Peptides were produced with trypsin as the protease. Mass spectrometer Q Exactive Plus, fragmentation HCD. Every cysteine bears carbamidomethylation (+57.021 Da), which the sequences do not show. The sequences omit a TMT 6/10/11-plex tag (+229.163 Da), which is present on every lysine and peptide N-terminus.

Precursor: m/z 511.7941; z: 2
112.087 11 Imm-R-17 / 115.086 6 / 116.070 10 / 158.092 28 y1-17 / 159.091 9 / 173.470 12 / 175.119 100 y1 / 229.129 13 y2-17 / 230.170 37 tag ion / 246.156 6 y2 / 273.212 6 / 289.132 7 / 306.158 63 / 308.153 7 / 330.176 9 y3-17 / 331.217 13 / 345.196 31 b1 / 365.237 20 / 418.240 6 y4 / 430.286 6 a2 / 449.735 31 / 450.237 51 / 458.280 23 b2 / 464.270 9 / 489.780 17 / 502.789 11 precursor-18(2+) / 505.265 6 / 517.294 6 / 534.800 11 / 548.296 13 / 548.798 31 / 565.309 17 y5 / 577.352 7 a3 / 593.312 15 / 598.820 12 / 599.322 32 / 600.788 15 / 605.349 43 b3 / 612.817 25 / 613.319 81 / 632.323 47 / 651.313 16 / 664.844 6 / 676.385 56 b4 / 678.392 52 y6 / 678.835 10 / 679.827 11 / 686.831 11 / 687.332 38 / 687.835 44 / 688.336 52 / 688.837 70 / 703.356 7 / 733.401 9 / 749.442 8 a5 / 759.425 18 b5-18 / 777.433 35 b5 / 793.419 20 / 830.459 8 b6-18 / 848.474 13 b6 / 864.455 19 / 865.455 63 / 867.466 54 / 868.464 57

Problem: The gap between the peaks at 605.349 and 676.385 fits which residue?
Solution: The residue matching the gap of 71.036 is alanine (A), residue mass 71.037.

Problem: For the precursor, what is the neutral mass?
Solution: The neutral mass is 1021.574 Da, from (m/z − 1.00728) × 2.

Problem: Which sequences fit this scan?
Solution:
* DLFATAR, probability 99%

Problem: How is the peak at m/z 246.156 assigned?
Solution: m/z 246.156 represents y2, namely the last 2 residues (AR), charge 1+.

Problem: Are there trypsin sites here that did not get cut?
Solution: None.

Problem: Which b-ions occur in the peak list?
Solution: b1, b2, b3, b4, b5 and b6.

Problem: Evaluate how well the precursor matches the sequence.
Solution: Since the calculated m/z is 511.7952, the error works out to -2.2 ppm.